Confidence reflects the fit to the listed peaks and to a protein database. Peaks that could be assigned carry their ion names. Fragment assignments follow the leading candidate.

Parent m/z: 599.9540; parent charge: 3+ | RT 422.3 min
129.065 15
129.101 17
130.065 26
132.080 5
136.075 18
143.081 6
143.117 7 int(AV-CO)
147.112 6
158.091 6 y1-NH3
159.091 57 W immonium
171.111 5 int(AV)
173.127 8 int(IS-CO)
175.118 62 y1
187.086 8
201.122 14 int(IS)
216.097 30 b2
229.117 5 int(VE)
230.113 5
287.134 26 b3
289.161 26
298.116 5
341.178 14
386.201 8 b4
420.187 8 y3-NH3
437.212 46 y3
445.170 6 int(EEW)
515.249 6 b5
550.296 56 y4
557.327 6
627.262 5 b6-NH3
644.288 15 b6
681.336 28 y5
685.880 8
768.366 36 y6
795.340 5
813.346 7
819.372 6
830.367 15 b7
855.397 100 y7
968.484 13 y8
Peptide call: TNAVEEWISSMIFDR - 99%
Calculated monoisotopic mass: 1796.8403 Da
Explained intensity: 76%
Cleavages seen: 12 of 14
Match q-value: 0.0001
Residues whose order the peaks leave open: T1-N2, F13-D14

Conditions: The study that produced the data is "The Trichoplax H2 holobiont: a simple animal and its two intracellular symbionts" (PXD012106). The sample was prepared from Trichoplax sp. H2. Experimental condition: material: whole animals. Proteins were subjected to digestion with trypsin. Instrument: Q Exactive (fragmentation by HCD).